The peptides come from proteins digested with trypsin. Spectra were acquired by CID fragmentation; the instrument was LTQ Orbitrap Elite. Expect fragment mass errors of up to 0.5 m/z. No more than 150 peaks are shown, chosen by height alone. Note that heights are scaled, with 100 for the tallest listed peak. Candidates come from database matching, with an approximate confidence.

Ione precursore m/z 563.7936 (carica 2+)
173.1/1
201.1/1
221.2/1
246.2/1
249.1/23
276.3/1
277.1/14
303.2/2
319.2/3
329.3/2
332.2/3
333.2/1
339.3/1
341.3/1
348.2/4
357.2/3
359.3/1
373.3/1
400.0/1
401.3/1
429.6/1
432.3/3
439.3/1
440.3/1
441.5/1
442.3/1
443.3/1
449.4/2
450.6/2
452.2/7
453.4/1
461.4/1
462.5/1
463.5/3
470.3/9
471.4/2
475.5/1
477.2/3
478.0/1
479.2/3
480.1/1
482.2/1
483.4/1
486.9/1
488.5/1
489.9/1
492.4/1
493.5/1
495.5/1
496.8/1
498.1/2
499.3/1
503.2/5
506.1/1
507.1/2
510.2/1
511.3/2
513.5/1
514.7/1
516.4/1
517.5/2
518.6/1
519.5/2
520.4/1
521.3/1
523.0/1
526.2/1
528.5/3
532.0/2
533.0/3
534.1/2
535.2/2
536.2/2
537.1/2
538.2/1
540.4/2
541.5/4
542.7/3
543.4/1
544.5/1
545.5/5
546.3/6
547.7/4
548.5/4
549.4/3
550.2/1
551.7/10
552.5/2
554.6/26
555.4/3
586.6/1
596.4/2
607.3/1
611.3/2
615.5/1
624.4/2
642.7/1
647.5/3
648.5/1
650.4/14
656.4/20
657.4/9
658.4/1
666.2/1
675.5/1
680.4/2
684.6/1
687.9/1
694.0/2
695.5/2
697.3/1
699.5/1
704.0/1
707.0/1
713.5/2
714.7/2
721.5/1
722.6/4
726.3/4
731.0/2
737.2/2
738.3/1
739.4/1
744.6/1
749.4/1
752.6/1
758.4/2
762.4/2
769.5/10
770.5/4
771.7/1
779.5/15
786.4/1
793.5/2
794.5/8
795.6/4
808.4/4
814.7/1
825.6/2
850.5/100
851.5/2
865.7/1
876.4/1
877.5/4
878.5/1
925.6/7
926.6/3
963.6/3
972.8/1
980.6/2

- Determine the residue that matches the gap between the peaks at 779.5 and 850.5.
  That is a gap of 71.0, so it matches alanine (A) (residue mass 71.0).

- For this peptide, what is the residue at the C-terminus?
  Lysine, symbol K.

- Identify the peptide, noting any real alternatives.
  YLAEFALGDK
P(correct): 0.99

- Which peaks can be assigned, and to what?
  y8 = 850.5, p-H2O^2 = 554.6, a2 = 249.1, y7 = 779.5, b2 = 277.1, y6 = 650.4, b3 = 348.2, b7 = 808.4, b4 = 477.2, y4 = 432.3, y9 = 963.6, y3 = 319.2, y8 iso1 = 851.5

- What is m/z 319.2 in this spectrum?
  m/z 319.2 is y3: the last 3 residues (GDK), charge 1+.